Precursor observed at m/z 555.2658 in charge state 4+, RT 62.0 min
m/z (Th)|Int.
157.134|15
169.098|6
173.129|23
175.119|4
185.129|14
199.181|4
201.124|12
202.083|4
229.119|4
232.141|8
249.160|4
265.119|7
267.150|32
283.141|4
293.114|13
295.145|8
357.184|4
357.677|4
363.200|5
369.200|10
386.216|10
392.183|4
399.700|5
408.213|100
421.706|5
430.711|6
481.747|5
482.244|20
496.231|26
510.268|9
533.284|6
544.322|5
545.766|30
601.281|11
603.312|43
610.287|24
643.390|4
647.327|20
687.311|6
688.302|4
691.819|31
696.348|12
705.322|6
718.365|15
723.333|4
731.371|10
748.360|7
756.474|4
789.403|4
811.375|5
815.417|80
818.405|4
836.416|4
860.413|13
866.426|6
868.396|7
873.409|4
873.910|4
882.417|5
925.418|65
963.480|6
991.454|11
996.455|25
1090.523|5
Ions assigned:
m/z 175.119: y1 +R
m/z 232.141: y2 +G
m/z 369.200: y3 +H
m/z 603.312: y5 +PH
m/z 731.371: y6 +Q
m/z 860.413: y7 +E
m/z 430.711: y7(2+)
m/z 991.454: y8 +M
m/z 496.231: y8(2+)
m/z 1090.523: y9 +V
m/z 545.766: y9(2+)
m/z 610.287: y10(2+) +E
m/z 691.819: y11(2+) +Y
m/z 748.360: y12(2+) +L
m/z 873.409: y14(2+) +SY
m/z 201.124: b2 +SL
m/z 723.333: b7
m/z 836.416: b8 +L
m/z 357.677: y6-NH3(2+)
m/z 421.706: y7-H2O(2+)
m/z 601.281: y10-H2O(2+)
m/z 705.322: b7-H2O
m/z 818.405: b8-H2O
m/z 173.129: a2
m/z 202.083: int(NS)
m/z 229.119: int(EV)
m/z 265.119: int(YE-CO)
m/z 293.114: int(YE)
m/z 392.183: int(YEV)
m/z 873.910: y14(2+) 13C
Leading candidate: SLNSASYLYEVMEQPHHGR (confident)
Chemical formula: C96H144N28O31S
Precursor error: +3.1 ppm
Explained intensity: 39%
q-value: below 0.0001
Precursor neutral mass: 2217.034 Da
Order not shown by the fragments: S1-L2, N3-A5, S6-Y7, P15-H16

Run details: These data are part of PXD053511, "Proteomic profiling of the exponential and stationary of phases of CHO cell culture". Origin (species): Cricetulus griseus. Sample details: strain: CHO-K1GS (non-antibody producing); material: cell pellet; medium: CD FortiCHO with 4 mM L-glutamine; treatment: cycloheximide before harvest; dose: 100 µg/ml for 5 min; time: 96 h (exponential phase). Digestion enzyme: trypsin. Which instrument and fragmentation? Orbitrap Eclipse and HCD.